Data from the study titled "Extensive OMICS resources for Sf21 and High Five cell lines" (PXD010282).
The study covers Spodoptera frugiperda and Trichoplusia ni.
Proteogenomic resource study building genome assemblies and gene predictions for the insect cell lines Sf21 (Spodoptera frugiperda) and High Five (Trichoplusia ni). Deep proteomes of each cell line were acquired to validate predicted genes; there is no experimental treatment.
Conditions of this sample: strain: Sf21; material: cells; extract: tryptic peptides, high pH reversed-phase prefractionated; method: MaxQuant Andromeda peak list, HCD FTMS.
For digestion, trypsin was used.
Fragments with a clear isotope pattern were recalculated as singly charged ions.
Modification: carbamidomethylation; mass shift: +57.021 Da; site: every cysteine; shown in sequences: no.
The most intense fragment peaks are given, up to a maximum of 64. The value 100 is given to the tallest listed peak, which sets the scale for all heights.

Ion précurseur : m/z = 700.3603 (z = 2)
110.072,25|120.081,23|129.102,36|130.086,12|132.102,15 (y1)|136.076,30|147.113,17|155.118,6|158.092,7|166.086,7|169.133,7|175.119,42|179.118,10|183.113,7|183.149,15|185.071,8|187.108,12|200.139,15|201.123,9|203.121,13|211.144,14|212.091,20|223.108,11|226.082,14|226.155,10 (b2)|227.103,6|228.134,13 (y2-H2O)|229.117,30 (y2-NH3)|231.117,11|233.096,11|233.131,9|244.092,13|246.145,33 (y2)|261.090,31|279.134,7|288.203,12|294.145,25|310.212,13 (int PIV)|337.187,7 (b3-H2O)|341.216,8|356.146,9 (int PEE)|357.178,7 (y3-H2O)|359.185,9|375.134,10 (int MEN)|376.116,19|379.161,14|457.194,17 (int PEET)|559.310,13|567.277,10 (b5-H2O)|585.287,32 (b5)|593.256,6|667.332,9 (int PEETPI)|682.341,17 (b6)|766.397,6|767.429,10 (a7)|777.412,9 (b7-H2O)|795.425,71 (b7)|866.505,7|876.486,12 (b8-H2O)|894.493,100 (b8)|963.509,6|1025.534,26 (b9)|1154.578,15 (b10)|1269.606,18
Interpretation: KPEETPIVMENI
Estimated confidence: 99%
Matched intensity: 44%
Bond coverage: 8 of 11
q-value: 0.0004
Observed mass: 1398.706 Da
Peptide ends: one end was not made by the enzyme
Residues whose order the peaks leave open: K1-P2, E3-T5